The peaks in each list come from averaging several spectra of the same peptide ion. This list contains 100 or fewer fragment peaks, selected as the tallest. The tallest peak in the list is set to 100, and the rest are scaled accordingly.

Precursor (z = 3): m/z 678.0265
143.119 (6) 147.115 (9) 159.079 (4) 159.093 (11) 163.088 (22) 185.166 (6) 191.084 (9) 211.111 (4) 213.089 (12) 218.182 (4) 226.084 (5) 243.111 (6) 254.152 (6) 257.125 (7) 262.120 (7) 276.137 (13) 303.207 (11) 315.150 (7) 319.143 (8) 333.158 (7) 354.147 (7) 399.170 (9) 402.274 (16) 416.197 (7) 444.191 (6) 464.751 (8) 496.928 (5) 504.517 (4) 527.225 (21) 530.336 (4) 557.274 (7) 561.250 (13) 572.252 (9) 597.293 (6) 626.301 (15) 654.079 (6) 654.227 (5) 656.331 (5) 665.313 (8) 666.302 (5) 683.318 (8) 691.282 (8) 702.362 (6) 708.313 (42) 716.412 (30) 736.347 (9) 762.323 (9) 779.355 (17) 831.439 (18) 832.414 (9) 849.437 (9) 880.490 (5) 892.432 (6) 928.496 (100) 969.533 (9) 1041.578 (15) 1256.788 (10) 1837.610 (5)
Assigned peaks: [(147.115, "y1"), (303.207, "y3"), (402.274, "y4"), (530.336, "y5"), (716.412, "y6"), (831.439, "y7"), (928.496, "y8"), (464.751, "y8++"), (1041.578, "y9"), (191.084, "b1"), (319.143, "b2"), (561.250, "b4"), (708.313, "b5"), (779.355, "b6"), (892.432, "b7"), (691.282, "b5-NH3"), (762.323, "b6-NH3"), (163.088, "a1"), (213.089, "int. PD"), (243.111, "int. QN"), (257.125, "int. QQ"), (262.120, "int. NF"), (315.150, "int. WQ"), (333.158, "int. NFA"), (399.170, "int. PDW"), (527.225, "int. PDWQ"), (626.301, "int. PDWQV"), (683.318, "int. PDWQVG"), (159.093, "imm W")]
Proposed peptide: [Carbamyl]-FQQNFALVLPDWQVGVK
Match confidence: 0.99
PTMs: carbamylation on the N-terminus
Elemental formula: C96H142N24O25
Source protein: dTDP-4-dehydrorhamnose reductase (rfbD, P37760)
Protein positions: 271-287
Organism: Escherichia coli

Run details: Taxonomy: Escherichia coli. These are HCD spectra.